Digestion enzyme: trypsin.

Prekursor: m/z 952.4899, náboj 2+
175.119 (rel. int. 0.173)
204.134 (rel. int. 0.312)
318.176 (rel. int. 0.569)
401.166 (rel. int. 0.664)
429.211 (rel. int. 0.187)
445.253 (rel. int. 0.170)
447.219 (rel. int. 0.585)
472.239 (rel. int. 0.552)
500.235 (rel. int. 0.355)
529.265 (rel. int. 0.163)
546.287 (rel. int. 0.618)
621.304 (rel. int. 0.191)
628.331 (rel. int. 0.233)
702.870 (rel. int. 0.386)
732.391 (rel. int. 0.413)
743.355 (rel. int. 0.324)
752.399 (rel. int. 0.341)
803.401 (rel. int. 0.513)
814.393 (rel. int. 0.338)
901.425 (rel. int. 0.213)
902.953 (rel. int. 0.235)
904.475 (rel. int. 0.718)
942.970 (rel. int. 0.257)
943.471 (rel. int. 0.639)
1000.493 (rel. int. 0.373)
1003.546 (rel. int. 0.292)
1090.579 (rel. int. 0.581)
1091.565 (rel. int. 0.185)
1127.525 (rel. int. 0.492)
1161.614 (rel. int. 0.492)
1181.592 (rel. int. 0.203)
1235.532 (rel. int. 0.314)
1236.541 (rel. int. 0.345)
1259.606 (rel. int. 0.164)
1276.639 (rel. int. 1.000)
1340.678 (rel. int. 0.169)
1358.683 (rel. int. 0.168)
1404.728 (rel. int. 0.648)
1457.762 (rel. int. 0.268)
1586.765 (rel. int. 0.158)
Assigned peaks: 1276.639 (y13), 904.475 (y9), 401.166 (b4), 1404.728 (y14), 943.471 (precursor-H2O(2+)), 546.287 (y5), 447.219 (y4), 1090.579 (y11), 318.176 (y3), 472.239 (a5), 1161.614 (y12), 732.391 (y7), 702.870 (y14(2+)), 1000.493 (b10), 500.235 (b5), 752.399 (y15(2+)), 814.393 (b8), 743.355 (b7), 204.134 (y2), 1003.546 (y10), 1457.762 (b15), 902.953 (y18(2+)), 628.331 (b6), 901.425 (b9), 621.304 (b13-H2O(2+)), 429.211 (y4-H2O), 1340.678 (b14-H2O), 1358.683 (b14), 1259.606 (b13), 529.265 (y5-NH3)
Possible peptides: {"VGEDVKDASVTASVVENGK": "high"}
PTMs: none | Matched intensity: 81% | Bond coverage: 14 of 18 | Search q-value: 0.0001 | Neutral mass: 1902.965 Da | Residues the ladder does not order: G2-D4, T11-A12, G18-K19